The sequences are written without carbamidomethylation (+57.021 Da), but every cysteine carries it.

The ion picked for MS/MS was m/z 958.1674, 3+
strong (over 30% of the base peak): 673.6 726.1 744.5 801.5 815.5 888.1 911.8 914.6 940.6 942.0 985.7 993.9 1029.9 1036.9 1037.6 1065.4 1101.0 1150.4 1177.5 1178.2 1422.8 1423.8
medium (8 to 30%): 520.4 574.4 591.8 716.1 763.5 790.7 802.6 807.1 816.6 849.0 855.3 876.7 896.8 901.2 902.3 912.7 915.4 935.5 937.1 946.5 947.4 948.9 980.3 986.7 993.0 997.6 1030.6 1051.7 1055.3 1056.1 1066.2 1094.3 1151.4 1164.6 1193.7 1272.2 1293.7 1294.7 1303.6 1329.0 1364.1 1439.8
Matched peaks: 574.4 [y6+], 673.6 [y7+], 744.5 [y8+], 815.5 [y9+], 914.6 [y10+], 985.7 [y11+], 726.1 [y16++], 790.7 [y17++], 855.3 [y18++], 911.8 [y19++], 993.0 [y20++], 1036.9 [y21++], 1177.5 [y24++], 520.4 [b5+], 801.5 [b8+], 1051.7 [b10+], 1164.6 [b11+], 1293.7 [b12+], 1422.8 [b13+], 980.3 [b19++], 1029.9 [b20++], 1065.4 [b21++], 1101.0 [b22++], 1150.4 [b23++], 1364.1 [b28++], 802.6 [b8+ M+1], 816.6 [y9+ M+1], 915.4 [y10+ M+1], 986.7 [y11+ M+1], 1294.7 [b12+ M+1], 1423.8 [b13+ M+1]
Match: LGMFAPALSYLEEPDGPVAVAAVDGALAK
Confidence in the match: 0.99
PTMs: none | Calculated monoisotopic mass: 2871.4728 Da | Bonds covered: 14 of 28

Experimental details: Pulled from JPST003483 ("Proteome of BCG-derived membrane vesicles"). Taxonomy: Mycobacterium tuberculosis variant bovis BCG. Sample conditions: strain: BCG; material: membrane vesicles; extract: SDS-PAGE in-gel tryptic digest. Proteins were proteolysed with trypsin. Measured on LTQ Orbitrap Velos Pro. Fragment masses are of low resolution, good to about 0.5 m/z.